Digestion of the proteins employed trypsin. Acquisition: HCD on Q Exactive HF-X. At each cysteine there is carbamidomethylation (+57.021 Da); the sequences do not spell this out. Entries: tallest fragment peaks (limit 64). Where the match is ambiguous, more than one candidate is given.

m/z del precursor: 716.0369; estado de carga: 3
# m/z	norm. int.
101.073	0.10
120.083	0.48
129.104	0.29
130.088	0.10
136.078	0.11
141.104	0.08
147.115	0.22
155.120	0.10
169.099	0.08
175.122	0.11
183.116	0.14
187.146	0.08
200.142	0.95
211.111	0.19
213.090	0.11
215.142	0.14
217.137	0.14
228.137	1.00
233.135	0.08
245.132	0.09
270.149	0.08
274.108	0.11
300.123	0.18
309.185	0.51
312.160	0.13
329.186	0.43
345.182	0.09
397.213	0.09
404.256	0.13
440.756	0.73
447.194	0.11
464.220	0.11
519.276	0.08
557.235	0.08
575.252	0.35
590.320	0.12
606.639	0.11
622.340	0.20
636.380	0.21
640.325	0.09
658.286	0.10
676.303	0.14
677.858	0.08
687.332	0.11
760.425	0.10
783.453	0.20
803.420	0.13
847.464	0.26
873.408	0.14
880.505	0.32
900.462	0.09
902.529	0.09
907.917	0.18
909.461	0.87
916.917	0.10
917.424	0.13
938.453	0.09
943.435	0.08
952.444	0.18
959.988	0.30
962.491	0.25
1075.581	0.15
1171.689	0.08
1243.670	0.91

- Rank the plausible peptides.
  NLTPDSFQPALDSGLADKEK
Est. probability: 99%

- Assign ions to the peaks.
  147.115  y1+ +K
404.256  y3+ +KE
590.320  y5+ +AD
760.425  y7+ +GL
847.464  y8+ +S
962.491  y9+ +D
1075.581  y10+ +L
1243.670  y12+ +PA
622.340  y12++
803.420  y15++ +SFQ
909.461  y17++ +PD
606.639  y17+++
959.988  y18++ +T
640.325  y18+++
228.137  b2+ +NL
329.186  b3+ +T
129.104  y1-H2O+
130.088  y1-NH3+
677.858  y13-NH3++
900.462  y17-H2O++
211.111  b2-NH3+
312.160  b3-NH3+
200.142  a2+
141.104  PA-CO internal
169.099  PA internal
187.146  LT-CO internal
213.090  PD internal
215.142  LT internal
300.123  PDS internal
397.213  PALD internal
447.194  PDSF internal
575.252  PDSFQ internal
101.073  imm. Q
120.083  imm. F